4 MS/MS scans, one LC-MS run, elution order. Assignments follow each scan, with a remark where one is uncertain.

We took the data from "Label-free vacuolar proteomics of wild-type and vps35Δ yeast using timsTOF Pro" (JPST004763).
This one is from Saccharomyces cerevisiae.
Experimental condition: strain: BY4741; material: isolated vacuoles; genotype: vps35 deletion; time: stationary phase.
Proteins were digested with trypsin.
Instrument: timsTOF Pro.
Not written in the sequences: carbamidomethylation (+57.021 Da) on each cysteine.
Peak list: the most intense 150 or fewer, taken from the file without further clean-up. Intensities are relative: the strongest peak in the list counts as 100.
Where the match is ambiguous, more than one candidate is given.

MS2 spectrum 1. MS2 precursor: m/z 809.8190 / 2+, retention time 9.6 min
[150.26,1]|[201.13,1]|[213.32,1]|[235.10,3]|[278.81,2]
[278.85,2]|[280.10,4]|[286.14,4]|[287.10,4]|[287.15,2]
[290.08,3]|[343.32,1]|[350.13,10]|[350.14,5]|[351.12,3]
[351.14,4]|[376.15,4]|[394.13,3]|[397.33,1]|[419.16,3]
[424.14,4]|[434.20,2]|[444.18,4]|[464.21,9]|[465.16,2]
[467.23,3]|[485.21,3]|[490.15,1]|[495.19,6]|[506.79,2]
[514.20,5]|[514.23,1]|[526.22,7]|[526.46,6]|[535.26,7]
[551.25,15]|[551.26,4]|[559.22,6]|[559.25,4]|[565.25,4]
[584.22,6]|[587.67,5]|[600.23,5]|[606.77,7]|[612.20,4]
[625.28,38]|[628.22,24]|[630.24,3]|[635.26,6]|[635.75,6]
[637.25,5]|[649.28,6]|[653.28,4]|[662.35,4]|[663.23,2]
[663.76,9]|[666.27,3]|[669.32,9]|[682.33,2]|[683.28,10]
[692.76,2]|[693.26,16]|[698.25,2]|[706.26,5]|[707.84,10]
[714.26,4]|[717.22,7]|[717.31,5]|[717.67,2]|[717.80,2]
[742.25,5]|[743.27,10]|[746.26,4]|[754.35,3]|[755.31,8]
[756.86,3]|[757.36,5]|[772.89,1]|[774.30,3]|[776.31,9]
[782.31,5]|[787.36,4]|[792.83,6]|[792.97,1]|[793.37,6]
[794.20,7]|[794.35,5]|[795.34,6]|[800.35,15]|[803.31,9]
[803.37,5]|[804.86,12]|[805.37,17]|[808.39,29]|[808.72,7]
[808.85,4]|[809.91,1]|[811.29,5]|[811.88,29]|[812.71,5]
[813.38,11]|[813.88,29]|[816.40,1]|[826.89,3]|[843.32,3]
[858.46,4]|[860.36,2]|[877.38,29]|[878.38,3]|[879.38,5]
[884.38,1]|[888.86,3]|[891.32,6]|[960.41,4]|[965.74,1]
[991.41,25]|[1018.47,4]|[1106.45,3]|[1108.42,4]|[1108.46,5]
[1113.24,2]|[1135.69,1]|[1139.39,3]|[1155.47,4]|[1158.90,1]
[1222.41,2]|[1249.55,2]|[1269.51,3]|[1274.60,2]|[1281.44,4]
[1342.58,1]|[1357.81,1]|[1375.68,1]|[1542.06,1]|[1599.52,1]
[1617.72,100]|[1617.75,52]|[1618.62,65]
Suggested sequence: no reliable match

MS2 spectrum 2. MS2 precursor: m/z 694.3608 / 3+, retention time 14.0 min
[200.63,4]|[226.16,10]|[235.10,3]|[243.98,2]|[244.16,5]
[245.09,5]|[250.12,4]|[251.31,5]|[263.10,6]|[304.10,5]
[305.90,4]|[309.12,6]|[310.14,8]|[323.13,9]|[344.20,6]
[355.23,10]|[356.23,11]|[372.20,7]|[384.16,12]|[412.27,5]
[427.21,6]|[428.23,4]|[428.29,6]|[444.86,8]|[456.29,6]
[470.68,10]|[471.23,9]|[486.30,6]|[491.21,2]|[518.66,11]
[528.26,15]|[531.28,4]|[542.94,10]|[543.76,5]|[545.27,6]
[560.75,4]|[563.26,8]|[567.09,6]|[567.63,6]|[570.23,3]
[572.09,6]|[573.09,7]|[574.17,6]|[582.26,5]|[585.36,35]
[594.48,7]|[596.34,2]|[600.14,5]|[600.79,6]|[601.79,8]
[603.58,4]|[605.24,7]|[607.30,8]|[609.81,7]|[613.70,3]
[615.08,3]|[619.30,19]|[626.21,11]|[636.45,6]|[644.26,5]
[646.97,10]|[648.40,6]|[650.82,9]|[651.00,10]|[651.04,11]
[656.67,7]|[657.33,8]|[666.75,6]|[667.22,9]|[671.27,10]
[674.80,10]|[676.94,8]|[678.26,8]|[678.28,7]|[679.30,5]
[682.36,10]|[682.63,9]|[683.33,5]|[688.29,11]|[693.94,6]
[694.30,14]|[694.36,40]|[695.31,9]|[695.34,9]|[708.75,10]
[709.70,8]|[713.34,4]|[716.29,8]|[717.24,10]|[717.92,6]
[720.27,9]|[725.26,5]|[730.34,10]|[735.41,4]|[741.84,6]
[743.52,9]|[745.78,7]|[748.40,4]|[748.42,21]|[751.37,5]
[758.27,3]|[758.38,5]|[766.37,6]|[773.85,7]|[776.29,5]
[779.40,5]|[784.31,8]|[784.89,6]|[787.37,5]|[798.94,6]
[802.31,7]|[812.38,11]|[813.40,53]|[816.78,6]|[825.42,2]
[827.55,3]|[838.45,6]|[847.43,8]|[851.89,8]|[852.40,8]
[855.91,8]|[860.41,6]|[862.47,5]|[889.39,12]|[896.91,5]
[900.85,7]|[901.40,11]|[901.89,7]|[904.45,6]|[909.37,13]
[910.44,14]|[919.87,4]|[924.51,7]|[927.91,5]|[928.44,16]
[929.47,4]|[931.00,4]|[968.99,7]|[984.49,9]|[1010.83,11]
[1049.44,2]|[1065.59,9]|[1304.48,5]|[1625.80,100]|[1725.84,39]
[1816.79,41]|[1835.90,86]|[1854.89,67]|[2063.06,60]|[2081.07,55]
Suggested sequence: not identified

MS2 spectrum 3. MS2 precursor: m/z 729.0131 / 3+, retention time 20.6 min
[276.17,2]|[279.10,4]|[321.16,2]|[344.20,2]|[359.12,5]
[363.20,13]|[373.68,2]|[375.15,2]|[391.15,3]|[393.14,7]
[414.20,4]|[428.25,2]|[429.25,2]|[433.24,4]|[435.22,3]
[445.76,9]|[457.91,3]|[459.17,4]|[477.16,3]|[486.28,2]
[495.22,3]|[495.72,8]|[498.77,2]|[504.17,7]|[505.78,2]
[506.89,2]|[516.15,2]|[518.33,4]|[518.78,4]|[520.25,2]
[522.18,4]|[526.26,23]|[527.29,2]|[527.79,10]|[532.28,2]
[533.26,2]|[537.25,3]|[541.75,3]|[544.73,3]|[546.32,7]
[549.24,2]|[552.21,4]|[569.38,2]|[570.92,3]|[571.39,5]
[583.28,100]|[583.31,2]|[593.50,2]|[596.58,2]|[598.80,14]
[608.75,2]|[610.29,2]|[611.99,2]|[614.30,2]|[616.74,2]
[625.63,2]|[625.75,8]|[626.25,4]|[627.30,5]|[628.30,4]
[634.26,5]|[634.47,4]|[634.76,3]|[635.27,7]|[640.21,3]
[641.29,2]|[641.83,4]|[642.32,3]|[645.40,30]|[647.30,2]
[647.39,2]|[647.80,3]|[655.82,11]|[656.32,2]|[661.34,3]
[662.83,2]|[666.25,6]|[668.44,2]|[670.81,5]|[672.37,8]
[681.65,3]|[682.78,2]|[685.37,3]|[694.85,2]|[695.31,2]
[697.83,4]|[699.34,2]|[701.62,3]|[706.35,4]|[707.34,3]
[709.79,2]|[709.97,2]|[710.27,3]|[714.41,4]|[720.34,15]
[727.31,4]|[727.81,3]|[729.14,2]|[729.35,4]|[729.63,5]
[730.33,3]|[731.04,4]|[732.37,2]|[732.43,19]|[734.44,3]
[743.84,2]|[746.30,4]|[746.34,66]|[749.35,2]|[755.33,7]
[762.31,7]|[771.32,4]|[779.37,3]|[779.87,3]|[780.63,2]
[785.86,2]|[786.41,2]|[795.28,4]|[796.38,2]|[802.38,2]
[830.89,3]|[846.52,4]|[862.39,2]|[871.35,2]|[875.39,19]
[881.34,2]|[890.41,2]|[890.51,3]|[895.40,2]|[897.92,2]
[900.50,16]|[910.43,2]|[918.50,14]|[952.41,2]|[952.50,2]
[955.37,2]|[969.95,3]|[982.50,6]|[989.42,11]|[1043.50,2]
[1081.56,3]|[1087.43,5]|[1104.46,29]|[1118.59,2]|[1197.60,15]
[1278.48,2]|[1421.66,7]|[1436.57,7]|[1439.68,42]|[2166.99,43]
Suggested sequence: no reliable match

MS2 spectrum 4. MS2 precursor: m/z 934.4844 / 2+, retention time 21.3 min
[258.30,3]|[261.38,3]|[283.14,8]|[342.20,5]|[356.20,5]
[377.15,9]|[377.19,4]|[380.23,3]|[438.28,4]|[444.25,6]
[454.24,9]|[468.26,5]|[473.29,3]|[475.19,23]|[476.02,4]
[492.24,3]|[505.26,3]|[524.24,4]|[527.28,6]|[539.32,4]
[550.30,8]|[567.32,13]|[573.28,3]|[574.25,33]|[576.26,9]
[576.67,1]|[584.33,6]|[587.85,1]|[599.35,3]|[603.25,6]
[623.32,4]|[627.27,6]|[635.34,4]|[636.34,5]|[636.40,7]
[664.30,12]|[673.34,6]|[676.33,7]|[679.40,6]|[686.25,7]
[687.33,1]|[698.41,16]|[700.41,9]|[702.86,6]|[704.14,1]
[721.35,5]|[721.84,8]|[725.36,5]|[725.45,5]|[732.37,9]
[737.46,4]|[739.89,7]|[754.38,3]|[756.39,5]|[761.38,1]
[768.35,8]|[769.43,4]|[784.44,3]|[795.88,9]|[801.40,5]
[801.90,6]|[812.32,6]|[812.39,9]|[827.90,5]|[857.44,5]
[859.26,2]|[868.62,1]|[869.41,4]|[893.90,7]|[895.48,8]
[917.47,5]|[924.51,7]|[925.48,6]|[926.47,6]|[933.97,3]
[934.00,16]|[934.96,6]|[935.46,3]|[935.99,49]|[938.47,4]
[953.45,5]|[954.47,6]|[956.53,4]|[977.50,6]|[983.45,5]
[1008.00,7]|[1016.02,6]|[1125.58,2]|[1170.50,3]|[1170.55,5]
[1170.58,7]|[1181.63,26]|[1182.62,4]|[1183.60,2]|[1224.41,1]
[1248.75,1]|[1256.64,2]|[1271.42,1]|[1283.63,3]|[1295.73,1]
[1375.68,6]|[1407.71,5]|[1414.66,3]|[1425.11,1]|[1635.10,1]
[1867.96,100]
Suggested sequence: no reliable match